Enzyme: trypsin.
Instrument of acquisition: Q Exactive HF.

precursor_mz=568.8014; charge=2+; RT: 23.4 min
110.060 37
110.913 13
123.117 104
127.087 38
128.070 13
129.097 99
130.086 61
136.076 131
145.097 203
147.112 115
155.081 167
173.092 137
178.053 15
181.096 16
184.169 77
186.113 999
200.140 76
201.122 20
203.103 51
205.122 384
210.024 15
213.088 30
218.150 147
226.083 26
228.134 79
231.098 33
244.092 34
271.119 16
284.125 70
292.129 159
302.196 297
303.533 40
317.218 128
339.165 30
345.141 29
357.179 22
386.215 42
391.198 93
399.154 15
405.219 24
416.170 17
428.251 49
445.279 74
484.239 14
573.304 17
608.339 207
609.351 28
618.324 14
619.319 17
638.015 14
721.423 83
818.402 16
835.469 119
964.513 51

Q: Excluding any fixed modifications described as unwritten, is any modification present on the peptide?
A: No modification to report.

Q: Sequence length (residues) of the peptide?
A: A total of 10 residues.

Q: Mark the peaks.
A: 147.112 -> y1; 218.150 -> y2; 317.218 -> y3; 445.279 -> y4; 608.339 -> y5; 721.423 -> y6; 835.469 -> y7; 964.513 -> y8; 173.092 -> b2; 130.086 -> y1-NH3; 200.140 -> y2-H2O; 201.122 -> y2-NH3; 428.251 -> y4-NH3; 155.081 -> b2-H2O; 284.125 -> b3-H2O; 399.154 -> b4-NH3; 145.097 -> a2; 339.165 -> int ENI-H2O; 345.141 -> int TEN; 357.179 -> int ENI; 391.198 -> int NIY; 136.076 -> imm(Y)

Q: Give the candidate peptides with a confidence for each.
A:
1) ATENIYQVAK (99%)

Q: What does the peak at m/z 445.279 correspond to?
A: The peak at m/z 445.279 is y4: the last 4 residues (QVAK), charge 1+.

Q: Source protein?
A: Uncharacterized HTH-type transcriptional regulator PF2053 (PF2053, Q8TZE2), residues 75 to 84.

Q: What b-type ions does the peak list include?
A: b2.